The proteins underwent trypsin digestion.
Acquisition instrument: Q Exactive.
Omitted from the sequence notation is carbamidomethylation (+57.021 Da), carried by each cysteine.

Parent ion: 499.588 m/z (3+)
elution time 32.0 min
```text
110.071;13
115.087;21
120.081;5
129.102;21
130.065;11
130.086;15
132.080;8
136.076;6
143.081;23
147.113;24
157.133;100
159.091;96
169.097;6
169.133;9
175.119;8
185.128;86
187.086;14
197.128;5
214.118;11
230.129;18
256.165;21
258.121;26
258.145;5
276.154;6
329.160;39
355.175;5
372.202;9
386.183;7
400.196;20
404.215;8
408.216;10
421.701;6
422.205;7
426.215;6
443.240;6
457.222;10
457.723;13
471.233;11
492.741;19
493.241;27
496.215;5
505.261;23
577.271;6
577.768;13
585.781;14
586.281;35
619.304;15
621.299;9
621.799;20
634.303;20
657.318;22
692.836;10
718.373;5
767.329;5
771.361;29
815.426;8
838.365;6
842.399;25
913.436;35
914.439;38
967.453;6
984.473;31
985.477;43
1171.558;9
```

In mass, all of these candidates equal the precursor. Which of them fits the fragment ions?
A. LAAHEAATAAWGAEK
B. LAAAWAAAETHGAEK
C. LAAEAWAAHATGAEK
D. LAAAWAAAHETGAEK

(D)
Tally of matched b and y ions: 6 for A, 15 for B, 7 for C and 17 for D.

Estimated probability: 99%
Fragment annotation: {"110.071": "immonium H", "115.087": "int. AA-CO", "129.102": "y1-H2O+", "130.086": "y1-NH3+", "143.081": "int. AA", "147.113": "y1+", "157.133": "a2+", "159.091": "immonium W", "185.128": "b2+", "214.118": "int. AAA", "230.129": "int. AW-CO", "256.165": "b3+", "258.121": "int. AW", "258.145": "y2-H2O+", "276.154": "y2+", "329.160": "int. AAW", "386.183": "y7++", "400.196": "int. AAAW", "404.215": "y4+", "421.701": "y8++", "422.205": "y8++ M+1", "457.222": "y9++", "492.741": "y10++", "505.261": "y5+", "577.271": "y11-NH3++", "585.781": "y11++", "621.299": "y12++", "634.303": "y6+", "771.361": "y7+", "842.399": "y8+", "913.436": "y9+", "914.439": "y9+ M+1", "967.453": "y10-NH3+", "984.473": "y10+"}